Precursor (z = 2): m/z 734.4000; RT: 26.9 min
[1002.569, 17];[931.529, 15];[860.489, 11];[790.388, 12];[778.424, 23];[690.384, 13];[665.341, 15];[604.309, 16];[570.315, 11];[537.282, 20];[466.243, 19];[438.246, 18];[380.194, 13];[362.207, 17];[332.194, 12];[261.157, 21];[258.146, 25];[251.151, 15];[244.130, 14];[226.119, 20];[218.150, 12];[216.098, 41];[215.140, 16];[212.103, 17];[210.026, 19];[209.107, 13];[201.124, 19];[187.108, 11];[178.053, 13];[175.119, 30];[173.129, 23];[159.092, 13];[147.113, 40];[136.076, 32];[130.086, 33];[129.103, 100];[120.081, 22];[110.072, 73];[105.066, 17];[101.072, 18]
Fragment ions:
110.072	immonium H
129.103	y1-18
130.086	y1-17
147.113	y1
173.129	a2
201.124	b2
209.107	internal-AH
215.140	internal-LT
216.098	internal-TN
244.130	y2-17
258.146	b3
261.157	y2
362.207	y3
438.246	a5
466.243	b5
537.282	b6
570.315	y12(2+)
665.341	b8
690.384	y7
778.424	b9
860.489	y9
931.529	y10
1002.569	y11
Plausible peptides:
1. SLGAHAAGIAGSLTNK (almost certain, 99%)
Monoisotopic mass: 1466.7841 Da
Mass error: +0.9 ppm
Cleavages seen: 11 of 15
Source protein: Lipoprotein lipase (LPL, P06858)
Species: Homo sapiens
Precursor neutral mass: 1466.785 Da
Residues whose order the peaks leave open: S1-L2, A10-L13

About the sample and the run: Biological source: Homo sapiens. Experimental condition: material: ejaculated spermatozoa. The spectra were recorded with HCD fragmentation.